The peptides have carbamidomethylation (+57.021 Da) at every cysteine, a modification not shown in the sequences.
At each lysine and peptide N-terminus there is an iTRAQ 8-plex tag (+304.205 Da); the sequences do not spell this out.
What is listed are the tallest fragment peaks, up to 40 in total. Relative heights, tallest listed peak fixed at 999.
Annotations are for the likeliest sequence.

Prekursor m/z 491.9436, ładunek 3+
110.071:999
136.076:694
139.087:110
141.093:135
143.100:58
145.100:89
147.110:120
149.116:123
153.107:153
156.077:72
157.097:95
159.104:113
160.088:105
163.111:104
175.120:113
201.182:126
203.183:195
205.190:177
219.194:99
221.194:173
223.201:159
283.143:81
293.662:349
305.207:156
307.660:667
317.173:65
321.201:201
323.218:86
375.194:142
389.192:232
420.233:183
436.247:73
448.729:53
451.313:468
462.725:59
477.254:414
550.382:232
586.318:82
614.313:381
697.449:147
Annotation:
  110.07 Imm-H
  136.08 Imm-Y
  307.66 b3++
  451.31 y1+
  477.25 b2+
  614.31 b3+
  550.38 y2+
  389.19 b4++
  420.23 b1+
  305.21 whole tag
  697.45 y3+
  586.32 a3+
  462.73 b5++
Best hit: N[+0.9840]GHYFVK
Certainty: 99%
Calculated mass: 1472.8237 Da | Mass error: -10.0 ppm | Intensity explained: 58% | Bonds covered: 6 of 6 | Protein match: Uncharacterized protein (C7M84_008171, A0A3R7MZJ7) | Observed mass: 1472.809 Da

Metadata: Sampled organism(s): Penaeus vannamei. The sample: material: hepatopancreas; treatment: white spot syndrome virus infection; time: 12 h post infection. Protease: trypsin. Measured on Q Exactive HF.